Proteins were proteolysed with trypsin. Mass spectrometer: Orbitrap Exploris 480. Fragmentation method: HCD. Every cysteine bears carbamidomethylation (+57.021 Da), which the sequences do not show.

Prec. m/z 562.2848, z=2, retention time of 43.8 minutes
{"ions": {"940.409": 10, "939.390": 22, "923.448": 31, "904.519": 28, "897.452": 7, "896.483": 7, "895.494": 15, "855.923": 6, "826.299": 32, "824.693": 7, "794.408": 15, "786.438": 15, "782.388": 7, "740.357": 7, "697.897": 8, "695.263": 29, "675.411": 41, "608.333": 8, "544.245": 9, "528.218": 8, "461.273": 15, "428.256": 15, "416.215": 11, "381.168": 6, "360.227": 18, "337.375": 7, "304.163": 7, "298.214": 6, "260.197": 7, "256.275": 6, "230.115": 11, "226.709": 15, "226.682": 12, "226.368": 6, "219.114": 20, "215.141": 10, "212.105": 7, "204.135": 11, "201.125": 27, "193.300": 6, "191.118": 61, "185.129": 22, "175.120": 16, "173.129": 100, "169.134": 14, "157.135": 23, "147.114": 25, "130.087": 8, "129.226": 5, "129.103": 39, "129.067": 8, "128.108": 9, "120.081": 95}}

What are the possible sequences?
TVEGEFTGVGK, very strong, 99%

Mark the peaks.
y1 +K at 147.114 | y2 +G at 204.135 | y4 +GV at 360.227 | y5 +T at 461.273 | y8 +GEF at 794.408 | y9 +E at 923.448 | b2 +TV at 201.125 | y1-18 at 129.103 | y1-17 at 130.087 | a2 at 173.129 | immonium F at 120.081

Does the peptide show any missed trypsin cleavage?
None were missed.

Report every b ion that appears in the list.
b2.